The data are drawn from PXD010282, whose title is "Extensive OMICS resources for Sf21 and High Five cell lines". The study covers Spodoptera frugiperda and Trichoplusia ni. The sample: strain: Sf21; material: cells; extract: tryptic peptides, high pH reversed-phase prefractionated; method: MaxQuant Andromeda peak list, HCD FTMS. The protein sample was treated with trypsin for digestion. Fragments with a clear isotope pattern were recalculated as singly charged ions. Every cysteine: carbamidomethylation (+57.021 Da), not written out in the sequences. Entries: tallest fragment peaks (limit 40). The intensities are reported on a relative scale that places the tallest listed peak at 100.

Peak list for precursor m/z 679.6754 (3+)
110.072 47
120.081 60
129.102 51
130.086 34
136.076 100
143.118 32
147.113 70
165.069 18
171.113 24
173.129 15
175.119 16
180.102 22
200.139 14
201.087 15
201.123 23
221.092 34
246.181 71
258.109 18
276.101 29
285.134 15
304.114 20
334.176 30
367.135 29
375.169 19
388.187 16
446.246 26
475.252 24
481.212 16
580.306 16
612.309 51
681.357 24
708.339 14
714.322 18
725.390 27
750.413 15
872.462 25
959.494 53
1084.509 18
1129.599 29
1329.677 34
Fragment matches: 136.076 is imm. Y, 246.181 is y2, 147.113 is y1, 120.081 is imm. F, 959.494 is y8, 129.102 is y1-H2O, 612.309 is y5, 110.072 is imm. H, 221.092 is b2, 130.086 is y1-NH3, 1329.677 is y12, 143.118 is int(GL-CO), 334.176 is b3, 367.135 is int(HND), 1129.599 is y10, 276.101 is int(M(+15.99)Q), 725.390 is y6, 872.462 is y7, 475.252 is y4, 171.113 is int(GL), 201.123 is int(LS), 375.169 is int(M(+15.99)QV), 258.109 is int(AEG), 481.212 is b4, 173.129 is int(LS-CO), 201.087 is int(AE), 708.339 is b6
Interpretation: YGLM(+15.99)QVAEGLSFLHNDVK (prob. 99%)
PTMs: oxidation on M4
Calculated monoisotopic mass: 2036.0037 Da
Precursor mass error: +0.3 ppm
Cleavages seen: 12 of 17
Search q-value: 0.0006